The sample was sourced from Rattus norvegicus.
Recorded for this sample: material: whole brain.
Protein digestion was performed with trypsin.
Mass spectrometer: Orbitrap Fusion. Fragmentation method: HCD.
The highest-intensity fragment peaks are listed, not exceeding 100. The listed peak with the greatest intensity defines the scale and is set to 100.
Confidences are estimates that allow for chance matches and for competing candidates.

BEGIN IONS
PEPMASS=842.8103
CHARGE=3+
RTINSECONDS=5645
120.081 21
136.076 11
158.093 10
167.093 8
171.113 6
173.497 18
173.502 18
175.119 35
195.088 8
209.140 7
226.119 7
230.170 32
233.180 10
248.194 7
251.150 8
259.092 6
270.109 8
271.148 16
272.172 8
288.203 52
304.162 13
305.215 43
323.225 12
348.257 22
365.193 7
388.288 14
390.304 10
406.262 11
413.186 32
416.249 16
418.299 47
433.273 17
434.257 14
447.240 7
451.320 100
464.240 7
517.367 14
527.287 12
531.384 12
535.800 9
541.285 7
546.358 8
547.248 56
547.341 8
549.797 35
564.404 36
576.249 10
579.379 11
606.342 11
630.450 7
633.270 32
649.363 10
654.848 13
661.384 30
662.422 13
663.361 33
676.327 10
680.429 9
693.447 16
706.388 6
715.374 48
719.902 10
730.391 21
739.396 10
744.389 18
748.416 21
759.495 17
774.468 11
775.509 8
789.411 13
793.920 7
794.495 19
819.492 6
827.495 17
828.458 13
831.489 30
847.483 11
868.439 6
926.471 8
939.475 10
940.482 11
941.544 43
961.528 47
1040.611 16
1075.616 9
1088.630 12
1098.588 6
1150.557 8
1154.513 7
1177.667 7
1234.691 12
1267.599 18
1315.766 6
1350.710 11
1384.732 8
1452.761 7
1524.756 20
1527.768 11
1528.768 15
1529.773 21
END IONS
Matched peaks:
m/z 120.08: F immonium
m/z 305.22: whole tag
m/z 365.19: internal NHL
m/z 433.27: b1
m/z 451.32: y1
m/z 541.29: b7-NH3^2
m/z 546.36: b2
m/z 549.80: b7^2
m/z 564.40: y2
m/z 606.34: b8^2
m/z 654.85: b9-NH3^2
m/z 661.38: b3
m/z 663.36: b9^2
m/z 693.45: y3
m/z 719.90: b10^2
m/z 748.42: b4
m/z 794.50: y4
m/z 819.49: a5
m/z 847.48: b5
m/z 961.53: b6
m/z 1088.63: y6
m/z 1098.59: b7
m/z 1315.77: y8
Assignment: (+304.21)-QIDSVNHLNLFFTELK(+304.21), very high, 99%
PTMs: a TMTpro tag on the N-terminus and a TMTpro tag on K16
Elemental formula: C104[13C]14H186N24[15N]4O32
Error: -1.9 ppm
Intensity explained: 31%
Bonds covered: 14 of 15
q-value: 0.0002
Residues the ladder does not order: none
Probable second peptide in the scan: (+304.21)-IIMLFTDGGEER, 2+, precursor 842.95. Ions: y1 175.12, y2 304.16, b2 531.38, y5 547.25, b3 662.42, b4 775.51, y10 1154.51, y11 1267.60